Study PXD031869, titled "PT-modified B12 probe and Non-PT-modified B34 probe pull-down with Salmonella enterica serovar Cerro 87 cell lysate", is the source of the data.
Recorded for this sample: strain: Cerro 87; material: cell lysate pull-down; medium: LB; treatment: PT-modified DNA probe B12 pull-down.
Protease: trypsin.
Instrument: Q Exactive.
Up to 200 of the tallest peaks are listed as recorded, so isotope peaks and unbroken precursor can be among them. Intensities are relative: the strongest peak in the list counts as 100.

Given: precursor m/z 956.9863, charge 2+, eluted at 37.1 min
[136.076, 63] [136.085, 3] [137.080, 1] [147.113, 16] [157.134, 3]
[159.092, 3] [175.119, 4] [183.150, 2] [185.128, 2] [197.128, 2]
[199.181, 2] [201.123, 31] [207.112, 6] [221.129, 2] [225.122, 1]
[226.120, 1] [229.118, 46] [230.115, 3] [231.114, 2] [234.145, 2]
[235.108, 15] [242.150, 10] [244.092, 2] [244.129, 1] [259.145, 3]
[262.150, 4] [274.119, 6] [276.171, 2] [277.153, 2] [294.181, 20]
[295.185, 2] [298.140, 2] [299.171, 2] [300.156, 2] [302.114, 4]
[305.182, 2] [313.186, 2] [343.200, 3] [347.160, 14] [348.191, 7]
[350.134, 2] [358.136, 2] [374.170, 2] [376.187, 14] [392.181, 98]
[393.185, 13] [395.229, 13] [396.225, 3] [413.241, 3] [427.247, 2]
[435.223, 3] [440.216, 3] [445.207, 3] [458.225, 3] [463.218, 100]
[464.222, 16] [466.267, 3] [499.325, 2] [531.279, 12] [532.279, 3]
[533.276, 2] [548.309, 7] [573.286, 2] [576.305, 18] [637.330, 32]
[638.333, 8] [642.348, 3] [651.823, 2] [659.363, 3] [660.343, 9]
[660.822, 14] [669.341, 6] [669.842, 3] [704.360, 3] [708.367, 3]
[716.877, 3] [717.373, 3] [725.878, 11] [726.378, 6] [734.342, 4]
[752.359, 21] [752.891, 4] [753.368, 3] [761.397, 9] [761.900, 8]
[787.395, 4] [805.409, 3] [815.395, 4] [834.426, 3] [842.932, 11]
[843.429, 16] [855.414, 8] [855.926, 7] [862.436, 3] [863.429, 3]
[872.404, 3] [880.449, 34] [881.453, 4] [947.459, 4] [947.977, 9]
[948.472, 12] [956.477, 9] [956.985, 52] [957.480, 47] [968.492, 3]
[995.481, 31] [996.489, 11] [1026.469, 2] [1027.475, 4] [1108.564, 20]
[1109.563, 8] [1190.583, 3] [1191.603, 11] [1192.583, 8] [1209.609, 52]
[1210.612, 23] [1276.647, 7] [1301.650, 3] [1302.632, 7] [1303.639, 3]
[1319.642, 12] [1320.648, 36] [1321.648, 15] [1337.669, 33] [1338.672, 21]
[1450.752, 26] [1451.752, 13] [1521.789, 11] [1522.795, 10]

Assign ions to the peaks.
147.113 → y1+
294.181 → y2+
395.229 → y3+
466.267 → y4+
637.330 → y6+
752.359 → y7+
880.449 → y8+
995.481 → y9+
1108.564 → y10+
1209.609 → y11+
1337.669 → y12+
669.341 → y12++
1450.752 → y13+
725.878 → y13++
1521.789 → y14+
761.397 → y14++
842.932 → y15++
229.118 → b2+
392.181 → b3+
463.218 → b4+
576.305 → b5+
704.360 → b6+
805.409 → b7+
1276.647 → b11+
276.171 → y2-H2O+
277.153 → y2-NH3+
734.342 → y7-H2O+
862.436 → y8-H2O+
863.429 → y8-NH3+
1191.603 → y11-H2O+
1192.583 → y11-NH3+
1320.648 → y12-NH3+
660.822 → y12-NH3++
716.877 → y13-H2O++
752.891 → y14-NH3++
374.170 → b3-H2O+
445.207 → b4-H2O+
787.395 → b7-H2O+
201.123 → a2+
435.223 → a4+
548.309 → a5+
947.977 → precursor-H2O++
948.472 → precursor-NH3++
956.985 → precursor++
157.134 → int. AI-CO
185.128 → int. AI
207.112 → int. YA-CO
230.115 → int. QT
235.108 → int. YA
242.150 → int. IQ
244.129 → int. DK
313.186 → int. AIQ
343.200 → int. IQT
348.191 → int. LYA
358.136 → int. DGNA
458.225 → int. QTLD
136.076 → imm(Y)
137.080 → imm(Y) M+1
295.185 → y2+ M+1
393.185 → b3+ M+1
464.222 → b4+ M+1
638.333 → y6+ M+1
669.842 → y12++ M+1
717.373 → y13-H2O++ M+1
726.378 → y13++ M+1
753.368 → y7+ M+1
761.900 → y14++ M+1
843.429 → y15++ M+1
881.453 → y8+ M+1
957.480 → precursor++ M+1
996.489 → y9+ M+1
1109.563 → y10+ M+1
1210.612 → y11+ M+1
1321.648 → y12-NH3+ M+1
1338.672 → y12+ M+1
1451.752 → y13+ M+1
1522.795 → y14+ M+1

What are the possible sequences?
DLYAIQTLDKDGNATFK
Posterior probability: 0.99